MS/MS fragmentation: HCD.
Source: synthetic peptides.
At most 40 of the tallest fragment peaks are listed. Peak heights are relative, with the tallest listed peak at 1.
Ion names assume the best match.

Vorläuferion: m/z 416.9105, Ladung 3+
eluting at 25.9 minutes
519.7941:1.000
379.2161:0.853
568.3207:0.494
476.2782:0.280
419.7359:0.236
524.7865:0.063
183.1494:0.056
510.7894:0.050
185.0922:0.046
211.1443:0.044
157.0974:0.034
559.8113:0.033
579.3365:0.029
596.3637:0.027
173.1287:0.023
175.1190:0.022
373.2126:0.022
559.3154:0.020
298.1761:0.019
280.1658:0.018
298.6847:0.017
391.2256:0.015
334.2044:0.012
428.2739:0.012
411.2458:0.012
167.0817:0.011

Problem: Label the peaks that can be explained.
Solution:
m/z 157.0974: int(PS-CO)
m/z 167.0817: int(PS-H2O)
m/z 175.1190: y1+
m/z 183.1494: a2+
m/z 185.0922: int(PS)
m/z 211.1443: b2+
m/z 280.1658: b3-H2O+
m/z 298.1761: b3+
m/z 298.6847: y5++
m/z 334.2044: y6++
m/z 379.2161: y11+++
m/z 391.2256: y7++
m/z 411.2458: y3-NH3+
m/z 419.7359: y8++
m/z 428.2739: y3+
m/z 476.2782: y9++
m/z 510.7894: y10-H2O++
m/z 519.7941: y10++
m/z 559.3154: y11-H2O++
m/z 559.8113: y11-NH3++
m/z 568.3207: y11++
m/z 579.3365: y5-NH3+
m/z 596.3637: y5+

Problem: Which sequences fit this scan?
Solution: LPSLGNAPAPRR
Estimated confidence: secure